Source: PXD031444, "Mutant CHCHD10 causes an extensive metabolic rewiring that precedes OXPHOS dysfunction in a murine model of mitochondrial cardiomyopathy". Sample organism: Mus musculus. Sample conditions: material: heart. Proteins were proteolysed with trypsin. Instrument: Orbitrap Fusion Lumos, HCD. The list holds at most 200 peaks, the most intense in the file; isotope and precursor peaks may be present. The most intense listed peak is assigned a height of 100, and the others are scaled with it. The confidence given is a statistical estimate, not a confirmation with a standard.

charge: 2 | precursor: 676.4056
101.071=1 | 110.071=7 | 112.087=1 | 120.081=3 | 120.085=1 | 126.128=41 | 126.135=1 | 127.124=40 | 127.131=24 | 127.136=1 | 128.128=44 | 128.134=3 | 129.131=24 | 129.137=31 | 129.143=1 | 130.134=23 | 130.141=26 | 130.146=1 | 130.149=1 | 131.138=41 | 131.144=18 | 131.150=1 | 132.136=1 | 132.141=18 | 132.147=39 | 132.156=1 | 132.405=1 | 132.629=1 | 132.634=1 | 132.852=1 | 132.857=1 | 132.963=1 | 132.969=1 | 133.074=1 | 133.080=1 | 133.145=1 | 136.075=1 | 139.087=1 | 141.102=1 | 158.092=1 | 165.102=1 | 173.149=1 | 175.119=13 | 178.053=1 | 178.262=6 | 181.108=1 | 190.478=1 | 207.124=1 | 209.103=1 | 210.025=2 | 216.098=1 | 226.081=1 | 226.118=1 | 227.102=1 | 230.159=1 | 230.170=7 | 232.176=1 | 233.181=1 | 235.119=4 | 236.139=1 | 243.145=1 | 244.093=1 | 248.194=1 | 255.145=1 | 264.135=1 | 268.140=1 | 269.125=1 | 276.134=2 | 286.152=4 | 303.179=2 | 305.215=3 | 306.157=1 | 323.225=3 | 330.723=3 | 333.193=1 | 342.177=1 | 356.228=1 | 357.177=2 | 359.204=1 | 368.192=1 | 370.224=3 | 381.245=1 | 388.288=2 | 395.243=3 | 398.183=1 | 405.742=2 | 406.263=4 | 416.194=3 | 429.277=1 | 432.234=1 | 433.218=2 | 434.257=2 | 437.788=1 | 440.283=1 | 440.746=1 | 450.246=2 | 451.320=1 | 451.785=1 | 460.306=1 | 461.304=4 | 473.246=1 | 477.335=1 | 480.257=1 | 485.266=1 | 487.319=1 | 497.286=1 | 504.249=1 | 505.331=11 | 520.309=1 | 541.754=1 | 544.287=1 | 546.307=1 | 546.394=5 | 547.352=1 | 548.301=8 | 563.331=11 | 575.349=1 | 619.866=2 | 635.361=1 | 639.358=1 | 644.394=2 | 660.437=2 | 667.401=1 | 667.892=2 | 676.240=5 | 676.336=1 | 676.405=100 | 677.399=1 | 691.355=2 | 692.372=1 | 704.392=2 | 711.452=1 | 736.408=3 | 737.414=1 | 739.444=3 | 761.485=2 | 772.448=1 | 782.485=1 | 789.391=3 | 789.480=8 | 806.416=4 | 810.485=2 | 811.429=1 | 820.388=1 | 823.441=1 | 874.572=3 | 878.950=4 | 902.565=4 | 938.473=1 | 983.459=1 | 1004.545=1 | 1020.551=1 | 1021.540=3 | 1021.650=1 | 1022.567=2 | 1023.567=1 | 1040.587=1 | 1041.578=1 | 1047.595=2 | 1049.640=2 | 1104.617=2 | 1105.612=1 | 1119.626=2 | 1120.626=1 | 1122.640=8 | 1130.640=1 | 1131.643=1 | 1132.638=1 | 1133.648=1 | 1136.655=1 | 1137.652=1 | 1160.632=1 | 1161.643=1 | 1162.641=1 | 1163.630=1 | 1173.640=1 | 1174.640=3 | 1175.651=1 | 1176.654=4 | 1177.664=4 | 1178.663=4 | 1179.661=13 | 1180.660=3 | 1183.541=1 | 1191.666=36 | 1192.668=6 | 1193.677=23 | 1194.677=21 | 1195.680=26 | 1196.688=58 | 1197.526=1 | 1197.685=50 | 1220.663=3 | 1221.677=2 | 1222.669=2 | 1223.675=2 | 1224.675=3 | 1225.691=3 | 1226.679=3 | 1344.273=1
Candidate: LK[TMTpro]NELFQR
Confidence in the match: firm
PTMs: a TMTpro tag on K2
Monoisotopic mass: 1350.7944 Da
Matched intensity: 55%
Cleavages seen: 7 of 7
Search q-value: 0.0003
Protein's organism: Mus musculus
Peak annotations: prec++ (676.405) | reporter (128.128) | reporter (131.138) | reporter (126.128) | reporter (127.124) | reporter (132.147) | reporter (129.137) | reporter (130.141) | reporter (129.131) | reporter (127.131) | reporter (130.134) | reporter (132.141) | reporter (131.144) | y1 (175.119) | y4 (563.331) | b4 (789.480) | b2 (546.394) | b5 (902.565) | y6 (806.416) | y2-NH3 (286.152) | b4++ (395.243) | imm. F (120.081) | y6-NH3 (789.391) | reporter (128.134) | tag ion (305.215) | a5 (874.572) | y3-NH3 (433.218) | y7++ (619.866) | b6 (1049.640) | y2 (303.179) | y3 (450.246) | a4 (761.485) | b3 (660.437) | prec-NH3++ (667.892) | y5 (692.372) | y1-NH3 (158.092) | prec-H2O++ (667.401) | b5++ (451.785) | imm. R-NH3 (112.087) | y3-H2O (432.234) | y4-NH3 (546.307) | reporter (129.143) | reporter (130.146) | reporter (127.136) | reporter (131.150) | imm. Q (101.071) | reporter (126.135) | reporter (132.136) | reporter (133.145) | b4-NH3 (772.448)